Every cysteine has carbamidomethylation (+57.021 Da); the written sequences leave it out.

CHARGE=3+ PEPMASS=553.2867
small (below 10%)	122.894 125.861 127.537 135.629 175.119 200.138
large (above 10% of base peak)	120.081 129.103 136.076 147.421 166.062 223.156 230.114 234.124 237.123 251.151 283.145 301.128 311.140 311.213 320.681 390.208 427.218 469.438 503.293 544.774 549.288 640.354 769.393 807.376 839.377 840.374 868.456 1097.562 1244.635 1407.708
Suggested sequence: LHYFTQVEHLSQR 0.99
Mods: none; Share of listed intensity explained: 69%; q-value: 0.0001; Precursor neutral mass: 1656.838 Da
Peaks accounted for:
mz,ion
251.151,b2
1407.708,y11
640.354,y5
868.456,y7
769.393,y6
1244.635,y10
503.293,y4
390.208,y3
549.288,y9 2+
136.076,imm Y
223.156,a2
283.145,int YF-CO
1097.562,y9
311.140,int YF
301.128,int HY
230.114,int TQ
320.681,y5 2+
120.081,imm F
175.119,y1

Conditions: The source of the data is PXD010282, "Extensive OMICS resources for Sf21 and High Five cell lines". The study's record names Spodoptera frugiperda and Trichoplusia ni. The peptides come from proteins digested with trypsin. The software merged each recognised isotope cluster into one peak at charge 1.